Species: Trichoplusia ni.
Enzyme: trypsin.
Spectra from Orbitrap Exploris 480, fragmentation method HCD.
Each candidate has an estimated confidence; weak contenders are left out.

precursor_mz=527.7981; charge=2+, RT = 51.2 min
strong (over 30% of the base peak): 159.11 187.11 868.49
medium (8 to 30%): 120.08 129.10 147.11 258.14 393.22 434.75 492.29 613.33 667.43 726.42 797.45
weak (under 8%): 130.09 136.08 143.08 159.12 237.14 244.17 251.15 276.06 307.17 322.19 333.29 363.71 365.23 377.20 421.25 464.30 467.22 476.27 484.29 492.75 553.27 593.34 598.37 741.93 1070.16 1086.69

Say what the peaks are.
147.11 (y1); 377.20 (y3); 476.27 (y4); 613.33 (y5); 307.17 (y5^2); 726.42 (y6); 363.71 (y6^2); 797.45 (y7); 868.49 (y8); 434.75 (y8^2); 484.29 (y9^2); 187.11 (b2); 258.14 (b3); 129.10 (y1-18); 130.09 (y1-17); 159.11 (a2); 143.08 (internal AA); 237.14 (internal HV); 251.15 (internal LH); 322.19 (internal ALH); 393.22 (internal AALH); 421.25 (internal ALHV); 467.22 (internal HVTE)

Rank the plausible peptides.
SVAALHVTEK
Certainty: confident, 99%

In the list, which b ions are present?
b2 and b3.